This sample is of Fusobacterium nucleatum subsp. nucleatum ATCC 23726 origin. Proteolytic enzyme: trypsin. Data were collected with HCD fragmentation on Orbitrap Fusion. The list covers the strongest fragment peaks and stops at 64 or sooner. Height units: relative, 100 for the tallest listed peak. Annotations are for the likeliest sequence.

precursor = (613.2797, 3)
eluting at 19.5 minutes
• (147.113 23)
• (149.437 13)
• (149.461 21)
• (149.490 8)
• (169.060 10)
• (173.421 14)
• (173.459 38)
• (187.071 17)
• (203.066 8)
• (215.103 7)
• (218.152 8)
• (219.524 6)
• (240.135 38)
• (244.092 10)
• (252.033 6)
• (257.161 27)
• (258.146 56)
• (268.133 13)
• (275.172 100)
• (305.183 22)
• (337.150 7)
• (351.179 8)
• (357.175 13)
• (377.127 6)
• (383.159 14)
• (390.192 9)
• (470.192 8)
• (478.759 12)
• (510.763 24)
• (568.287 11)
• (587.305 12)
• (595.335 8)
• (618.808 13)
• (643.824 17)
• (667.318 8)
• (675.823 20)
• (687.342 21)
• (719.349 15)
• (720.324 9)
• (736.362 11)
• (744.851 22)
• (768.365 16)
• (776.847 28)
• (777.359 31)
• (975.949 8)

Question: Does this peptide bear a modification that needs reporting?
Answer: Yes. To report: oxidation on M13.

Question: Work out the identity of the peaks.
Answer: 147.11 = y1; 218.15 = y2; 305.18 = y3; 510.76 = y9++; 618.81 = y11++; 675.82 = y12++; 719.35 = y13++; 776.85 = y14++; 187.07 = b2; 643.82 = y12-CH4SO++; 667.32 = y12-NH3++; 687.34 = y13-CH4SO++; 744.85 = y14-CH4SO++; 169.06 = b2-H2O; 268.13 = b3-H2O; 383.16 = b4-H2O; 470.19 = b5-H2O; 258.15 = a3

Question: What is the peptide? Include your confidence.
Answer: EGVDSNTDSPIRM(+15.99)DSAK
Estimated confidence: highly likely, 95%

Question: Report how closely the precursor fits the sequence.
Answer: Theoretical m/z 613.2793; mass error +0.7 ppm.

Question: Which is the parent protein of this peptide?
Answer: Cell division protein FtsZ (ftsZ, D5RBA6), residues 315 to 331.

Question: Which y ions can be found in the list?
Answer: y1, y2, y3, y9, y11, y12, y13 and y14.